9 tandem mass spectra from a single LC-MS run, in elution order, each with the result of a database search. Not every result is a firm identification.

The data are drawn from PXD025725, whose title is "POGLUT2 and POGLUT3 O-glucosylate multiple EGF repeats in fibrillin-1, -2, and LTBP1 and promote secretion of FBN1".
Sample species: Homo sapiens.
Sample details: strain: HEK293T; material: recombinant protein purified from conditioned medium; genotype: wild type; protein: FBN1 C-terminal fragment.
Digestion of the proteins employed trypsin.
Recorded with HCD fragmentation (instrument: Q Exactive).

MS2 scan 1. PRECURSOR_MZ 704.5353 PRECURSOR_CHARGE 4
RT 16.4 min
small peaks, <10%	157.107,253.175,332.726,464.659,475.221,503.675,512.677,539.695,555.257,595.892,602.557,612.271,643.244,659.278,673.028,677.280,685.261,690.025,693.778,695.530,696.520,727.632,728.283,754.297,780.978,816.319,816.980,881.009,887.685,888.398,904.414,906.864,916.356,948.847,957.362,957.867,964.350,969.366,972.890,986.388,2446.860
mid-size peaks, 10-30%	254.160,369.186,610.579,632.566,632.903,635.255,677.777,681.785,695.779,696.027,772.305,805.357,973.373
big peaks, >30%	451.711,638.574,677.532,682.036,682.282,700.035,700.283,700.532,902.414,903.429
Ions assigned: y4 475.221, y5 +C[Carbamidomethyl] 635.255, y7 +GI 805.357, y8 +P 902.414, y8++ 451.711, y15+++ 610.579, y16++ +D 972.890, y19+++ +GC[Carbamidomethyl]V 754.297, y21+++ +GE 816.319, b2 +RP 254.160, b3 +D 369.186, b5 +GE 555.257, b6 +G 612.271, b7 +C[Carbamidomethyl] 772.305, b9 +VD 986.388, b16++ 957.362, b16+++ 638.574, b19+++ +PGI 727.632, b20+++ +C[Carbamidomethyl] 780.978, b23+++ +ENG 881.009, y1-H2O 157.107, y15-NH3++ 906.864, y16-NH3++ 964.350, b9-NH3 969.366, b16-NH3++ 948.847, precursor-H2O++++ 700.035, precursor-NH3++++ 700.283, precursor-NH3++++ 13C 700.532, b16++ 13C 957.867
Leading candidate: RPDGEGC[Carbamidomethyl]VDENEC[Carbamidomethyl]QTKPGIC[Carbamidomethyl]ENGR + a calcium ion in place of two protons (+37.947 Da) (site open) (confidence 0.90)
Measured neutral mass: 2814.112 Da

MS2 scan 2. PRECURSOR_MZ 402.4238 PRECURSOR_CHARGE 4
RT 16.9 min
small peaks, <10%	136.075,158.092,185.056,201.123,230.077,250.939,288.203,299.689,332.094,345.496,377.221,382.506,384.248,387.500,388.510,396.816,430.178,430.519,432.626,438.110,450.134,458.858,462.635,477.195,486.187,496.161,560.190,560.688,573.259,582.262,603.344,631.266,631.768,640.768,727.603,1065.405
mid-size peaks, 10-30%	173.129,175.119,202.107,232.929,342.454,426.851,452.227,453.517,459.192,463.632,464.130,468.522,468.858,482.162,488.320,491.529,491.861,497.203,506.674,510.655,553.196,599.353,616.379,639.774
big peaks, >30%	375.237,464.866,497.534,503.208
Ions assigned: y1 +R 175.119, y2 +L 288.203, y3 +S 375.237, y4 +L 488.320, y5 +Q 616.379, y6++ +H 377.221, y9++ +E[Cation:Ca]NE 582.262, y9+++ 388.510, y10++ +D 639.774, y10+++ 426.851, y11+++ +N 464.866, y12+++ +D 503.208, b8++ 496.161, b9++ +Q 560.190, y1-NH3 158.092, y5-NH3 599.353, y5-H2O++ 299.689, y9-H2O++ 573.259, y10-NH3++ 631.266, internal LS-CO 173.129, internal LS 201.123, internal DN 230.077, y10-NH3++ 13C 631.768
Leading candidate: VDNDENEHQLSLR plus a calcium ion in place of two protons (+37.947 Da), site not determined (confidence 0.90)
Measured neutral mass: 1605.666 Da

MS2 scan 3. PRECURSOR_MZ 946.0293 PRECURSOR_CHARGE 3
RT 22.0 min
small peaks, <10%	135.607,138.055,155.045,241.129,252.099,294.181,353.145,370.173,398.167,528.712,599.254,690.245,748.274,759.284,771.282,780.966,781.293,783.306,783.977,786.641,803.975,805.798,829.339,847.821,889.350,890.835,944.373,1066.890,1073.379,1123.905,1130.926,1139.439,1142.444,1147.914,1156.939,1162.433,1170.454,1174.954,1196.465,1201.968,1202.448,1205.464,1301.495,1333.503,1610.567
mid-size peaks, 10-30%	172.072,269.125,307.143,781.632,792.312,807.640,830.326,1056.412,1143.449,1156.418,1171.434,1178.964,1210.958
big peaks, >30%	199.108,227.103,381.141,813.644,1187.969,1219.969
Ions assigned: y2 +C[Carbamidomethyl]K 307.143, y4 +YE 599.254, y5 +C[Carbamidomethyl] 759.284, y6 +A 830.326, y8 +PE 1056.412, y8++ 528.712, y9 +S 1143.449, y13 1610.567, y13++ 805.798, y18++ 1073.379, y20++ +PV 1171.434, y21++ +P 1219.969, b2 +GN 172.072, b3 +P 269.125, b4 +E 398.167, y20-CH4SO++ 1139.439, y20-H2O++ 1162.433, y21-CH4SO++ 1187.969, y21-H2O++ 1210.958, b2-NH3 155.045, b3-NH3 252.099, b4-NH3 381.141, a3 241.129, a4 370.173, internal PPV 294.181
Leading candidate: GNPEPPVSGEM[Oxidation]DDNSLSPEAC[Carbamidomethyl]YEC[Carbamidomethyl]K + a calcium ion in place of two protons (+37.947 Da) (site open) (confidence 0.85)
Measured neutral mass: 2835.066 Da

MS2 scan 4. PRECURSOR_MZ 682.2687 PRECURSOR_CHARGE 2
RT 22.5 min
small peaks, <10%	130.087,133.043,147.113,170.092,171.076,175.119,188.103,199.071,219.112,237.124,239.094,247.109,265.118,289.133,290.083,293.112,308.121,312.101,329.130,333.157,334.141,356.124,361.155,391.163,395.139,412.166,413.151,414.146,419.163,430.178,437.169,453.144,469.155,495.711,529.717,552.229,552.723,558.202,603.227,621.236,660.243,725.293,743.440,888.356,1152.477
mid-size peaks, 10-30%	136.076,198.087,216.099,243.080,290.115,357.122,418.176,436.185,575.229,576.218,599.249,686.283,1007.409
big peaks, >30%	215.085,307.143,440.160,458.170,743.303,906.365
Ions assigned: y1 +K 147.113, y2 +C[Carbamidomethyl] 307.143, y3 +E 436.185, y4 +Y 599.249, y5 +S 686.283, y6 +G 743.303, y7 +Y 906.365, y8 +T 1007.409, b2 +C[Pyro-carbamidomethyl]V 243.080, b3 +N 357.122, b4 +T 458.170, b5 +Y 621.236, y1-NH3 130.087, y2-H2O 289.133, y2-NH3 290.115, y3-H2O 418.176, y3-NH3 419.163, y6-H2O 725.293, y7-H2O 888.356, y9-H2O++ 552.229, y9-NH3++ 552.723, b4-H2O 440.160, b5-H2O 603.227, b6-H2O 660.243, a2 215.085, a3 329.130, a4 430.178, internal NT-CO 188.103, internal NT-H2O 198.087, internal NT 216.099, internal TY-CO 237.124, internal TY-H2O 247.109, internal TY 265.118, internal EC[Carbamidomethyl] 290.083, internal YE 293.112, internal YGS 308.121, internal GSYE 437.169, internal YEC[Carbamidomethyl] 453.144, immonium C(cam) 133.043, immonium Y 136.076
Leading candidate: C[Pyro-carbamidomethyl]VNTYGSYEC[Carbamidomethyl]K (confidence 0.75)
Measured neutral mass: 1362.523 Da

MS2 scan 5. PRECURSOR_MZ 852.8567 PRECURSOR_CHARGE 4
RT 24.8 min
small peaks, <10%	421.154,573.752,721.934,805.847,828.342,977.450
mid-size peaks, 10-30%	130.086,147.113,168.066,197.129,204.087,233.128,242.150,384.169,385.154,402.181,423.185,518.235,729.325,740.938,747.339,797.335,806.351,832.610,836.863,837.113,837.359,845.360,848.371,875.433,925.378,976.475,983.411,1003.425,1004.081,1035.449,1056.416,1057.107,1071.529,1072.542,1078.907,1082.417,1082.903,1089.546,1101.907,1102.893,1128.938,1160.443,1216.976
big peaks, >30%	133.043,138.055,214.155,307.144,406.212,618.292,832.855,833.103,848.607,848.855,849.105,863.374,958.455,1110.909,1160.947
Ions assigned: y1 +K 147.113, y2 +C[Carbamidomethyl] 307.144, y3 +V 406.212, y5 +PD 618.292, y6 +E 747.339, y7 +K 875.433, y8++ +C[Carbamidomethyl] 518.235, y18+++ 721.934, y19++ +G 1110.909, y19+++ 740.938, y20++ +V 1160.443, y21++ +I 1216.976, y28+++ 1056.416, b2 +QI 242.150, b3 +C[Carbamidomethyl] 402.181, b7 806.351, b8 +G 863.374, b10 +II 1089.546, y1-NH3 130.086, y6-H2O 729.325, y9-H2O++ 573.752, y19-CH4SO++ 1078.907, y19-H2O++ 1101.907, b3-H2O 384.169, b3-NH3 385.154, b8-H2O 845.360, b9-H2O 958.455, b10-H2O 1071.529, a2 214.155, precursor-CH4SO++++ 836.863, precursor-NH3++++ 848.607, internal C[Carbamidomethyl]PY 421.154, immonium C(cam) 133.043, precursor-CH4SO++++ 13C 837.113, precursor-CH4SO++++ 13C2 837.359, precursor-NH3++++ 13C 848.855, precursor-NH3++++ 13C2 849.105, y20++ 13C 1160.947
Leading candidate: QIC[Carbamidomethyl]PYGSGIIVGPDDSAVDM[Oxidation]DEC[Carbamidomethyl]KEPDVC[Carbamidomethyl]K + a calcium ion in place of two protons (+37.947 Da) (site open) (confidence 0.80); alternatively QIC[Carbamidomethyl]PYGSGIIVGP[Oxidation]DDSAVDMDEC[Carbamidomethyl]KEPDVC[Carbamidomethyl]K with a calcium ion in place of two protons (+37.947 Da); the site is not settled (confidence 0.10)
Measured neutral mass: 3407.398 Da

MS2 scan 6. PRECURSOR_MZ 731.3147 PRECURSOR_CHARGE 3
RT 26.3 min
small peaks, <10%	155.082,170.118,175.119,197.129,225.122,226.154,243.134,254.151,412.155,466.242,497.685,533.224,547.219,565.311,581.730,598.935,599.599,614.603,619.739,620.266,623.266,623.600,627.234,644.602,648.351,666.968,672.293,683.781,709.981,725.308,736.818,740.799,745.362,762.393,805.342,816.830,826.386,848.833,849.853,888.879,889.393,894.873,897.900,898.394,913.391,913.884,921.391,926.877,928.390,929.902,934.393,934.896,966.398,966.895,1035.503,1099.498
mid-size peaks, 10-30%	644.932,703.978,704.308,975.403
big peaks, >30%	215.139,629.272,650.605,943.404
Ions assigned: y1 +R 175.119, y4 +GSF 466.242, y5 +V 565.311, y7 +NM[Oxidation] 826.386, y9 +C[Carbamidomethyl]I 1099.498, y14++ 848.833, y16++ +GV 926.877, y17++ +P 975.403, y17+++ 650.605, b2 +EI 243.134, y7-CH4SO 762.393, y9-CH4SO 1035.503, y14-CH4SO++ 816.830, y17-CH4SO++ 943.404, y17-H2O++ 966.398, y17-NH3++ 966.895, b2-H2O 225.122, a2 215.139, precursor-CH4SO+++ 709.981, precursor-H2O+++ 725.308, internal PGV 254.151
Leading candidate: EIPGVC[Carbamidomethyl]ENGVC[Carbamidomethyl]INM[Oxidation]VGSFR with a potassium ion in place of a proton (+37.956 Da) (unlocalised) (confidence 0.40)
Measured neutral mass: 2190.922 Da

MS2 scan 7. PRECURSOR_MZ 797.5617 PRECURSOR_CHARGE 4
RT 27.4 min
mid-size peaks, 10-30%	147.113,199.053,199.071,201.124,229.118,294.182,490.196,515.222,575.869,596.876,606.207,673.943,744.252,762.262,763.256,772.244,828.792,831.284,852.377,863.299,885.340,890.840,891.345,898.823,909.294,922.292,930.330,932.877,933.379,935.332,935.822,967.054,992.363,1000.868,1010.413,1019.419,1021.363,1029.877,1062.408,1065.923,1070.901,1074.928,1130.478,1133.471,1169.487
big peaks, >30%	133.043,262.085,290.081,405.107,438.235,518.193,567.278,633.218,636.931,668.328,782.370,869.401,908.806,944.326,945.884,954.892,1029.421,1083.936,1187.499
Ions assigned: y1 +K 147.113, y2 +F 294.182, y4 +GS 438.235, y5 +E 567.278, y6 +T 668.328, y7 +N 782.370, y8 +S 869.401, y9++ +C[Carbamidomethyl] 515.222, y10 +T 1130.478, y11 +G 1187.499, y17++ 954.892, y18++ +E 1019.419, y19++ +E 1083.936, y20++ +V 1133.471, b2 +C[Carbamidomethyl]E 290.081, b3 +D 405.107, b4 +I 518.193, b5 +D 633.218, b6 +E 762.262, b7 +C[Carbamidomethyl] 922.292, b8 +V 1021.363, y8-NH3 852.377, y11-H2O 1169.487, y17-H2O++ 945.884, y18-H2O++ 1010.413, y19-H2O++ 1074.928, b6-H2O 744.252, a1 133.043, a2 262.085, a4 490.196, internal DI-CO 201.124, internal DI 229.118
Leading candidate: C[Carbamidomethyl]EDIDEC[Carbamidomethyl]VEEPEIC[Carbamidomethyl]ALGTC[Carbamidomethyl]SNTEGSFK with a potassium ion in place of a proton (+37.956 Da) (unlocalised) (confidence 0.90)
Measured neutral mass: 3186.218 Da

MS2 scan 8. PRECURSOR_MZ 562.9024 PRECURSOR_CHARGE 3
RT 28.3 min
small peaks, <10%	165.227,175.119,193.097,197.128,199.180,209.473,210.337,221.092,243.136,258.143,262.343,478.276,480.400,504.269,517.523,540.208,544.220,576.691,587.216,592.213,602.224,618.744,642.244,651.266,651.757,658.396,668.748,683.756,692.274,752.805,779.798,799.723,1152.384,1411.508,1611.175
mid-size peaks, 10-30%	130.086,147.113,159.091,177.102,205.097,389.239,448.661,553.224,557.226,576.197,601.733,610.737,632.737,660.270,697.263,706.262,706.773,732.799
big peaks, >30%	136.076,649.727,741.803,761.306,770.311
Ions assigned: y1 +K 147.113, y3 +LE 389.239, y4 +D 504.269, y9++ 553.224, y10++ +D 610.737, y11++ +V 660.270, y12++ +Y 741.803, y13++ +G 770.311, b2 +FG 205.097, y1-NH3 130.086, y2-H2O 258.143, y9-H2O++ 544.220, y10-H2O++ 601.733, y10-NH3++ 602.224, y11-H2O++ 651.266, y11-NH3++ 651.757, y12-H2O++ 732.799, y13-H2O++ 761.306, a2 177.102, precursor-NH3+++ 557.226, internal GY-CO 193.097, internal GY 221.092, immonium Y 136.076
Leading candidate: FGYVDFESAEDLEK, carrying a potassium ion in place of a proton (+37.956 Da) at an undetermined site (confidence 0.90)
Measured neutral mass: 1685.685 Da

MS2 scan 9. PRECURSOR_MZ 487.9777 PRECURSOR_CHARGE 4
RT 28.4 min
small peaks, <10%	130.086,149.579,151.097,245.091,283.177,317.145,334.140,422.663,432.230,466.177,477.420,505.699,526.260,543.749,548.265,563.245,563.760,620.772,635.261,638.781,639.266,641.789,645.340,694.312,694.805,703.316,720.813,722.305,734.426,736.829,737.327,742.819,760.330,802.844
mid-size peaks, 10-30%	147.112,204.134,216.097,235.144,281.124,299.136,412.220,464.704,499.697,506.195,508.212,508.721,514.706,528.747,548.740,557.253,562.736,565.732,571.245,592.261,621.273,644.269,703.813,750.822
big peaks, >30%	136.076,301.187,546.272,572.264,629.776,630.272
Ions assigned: no ion series assigned
Leading candidate: unidentified
Measured neutral mass: 1947.882 Da